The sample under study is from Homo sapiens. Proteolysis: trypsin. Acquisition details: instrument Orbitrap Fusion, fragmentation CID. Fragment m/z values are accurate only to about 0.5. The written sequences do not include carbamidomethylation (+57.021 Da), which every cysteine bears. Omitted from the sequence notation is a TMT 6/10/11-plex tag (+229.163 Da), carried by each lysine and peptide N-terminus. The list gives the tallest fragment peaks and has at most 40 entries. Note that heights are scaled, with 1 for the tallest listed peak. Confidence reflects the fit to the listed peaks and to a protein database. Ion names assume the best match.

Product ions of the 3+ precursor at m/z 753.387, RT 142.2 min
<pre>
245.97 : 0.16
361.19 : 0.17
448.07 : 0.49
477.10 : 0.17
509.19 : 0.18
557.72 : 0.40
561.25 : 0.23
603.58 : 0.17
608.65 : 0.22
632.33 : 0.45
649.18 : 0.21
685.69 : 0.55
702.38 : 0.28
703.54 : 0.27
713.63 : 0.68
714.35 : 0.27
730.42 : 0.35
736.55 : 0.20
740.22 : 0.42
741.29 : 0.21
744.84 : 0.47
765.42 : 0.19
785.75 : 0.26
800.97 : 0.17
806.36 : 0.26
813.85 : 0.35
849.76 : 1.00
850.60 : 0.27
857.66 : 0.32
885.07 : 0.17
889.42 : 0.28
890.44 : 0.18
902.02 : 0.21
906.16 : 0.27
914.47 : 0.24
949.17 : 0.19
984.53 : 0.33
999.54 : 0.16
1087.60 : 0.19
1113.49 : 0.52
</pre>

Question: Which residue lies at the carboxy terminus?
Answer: The residue is arginine (R).

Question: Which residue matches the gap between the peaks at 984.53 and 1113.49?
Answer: The residue mass of glutamate (E) is 129.04, which matches the gap of 128.96.

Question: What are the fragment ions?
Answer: {"245.97": "y_2+ +AR", "361.19": "y_3+ +D", "448.07": "y_4+ +S", "561.25": "y_5+ +L", "632.33": "y_6+ +A", "889.42": "y_9+ +GEA", "509.19": "y_10++ +Q", "984.53": "b_8+", "1113.49": "b_9+ +E", "685.69": "b_11++ +QQ", "714.35": "b_12++ +G", "813.85": "b_14++ +EA", "849.76": "b_15++ +A", "906.16": "b_16++ +L", "885.07": "y_18-H2O++", "890.44": "y_9+ isotope"}

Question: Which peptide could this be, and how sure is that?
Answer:
1) LEAAVAEAEQQGEAALSDAR - 99%

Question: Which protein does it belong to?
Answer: Keratin, type II cuticular Hb5 (KRT85, P78386), residues 363 to 382.

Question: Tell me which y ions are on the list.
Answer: y2, y3, y4, y5, y6, y9 and y10.

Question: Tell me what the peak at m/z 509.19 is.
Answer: m/z: 509.19 | Ion: y_10++ | Description: the last 10 residues (QGEAALSDAR), charge 2+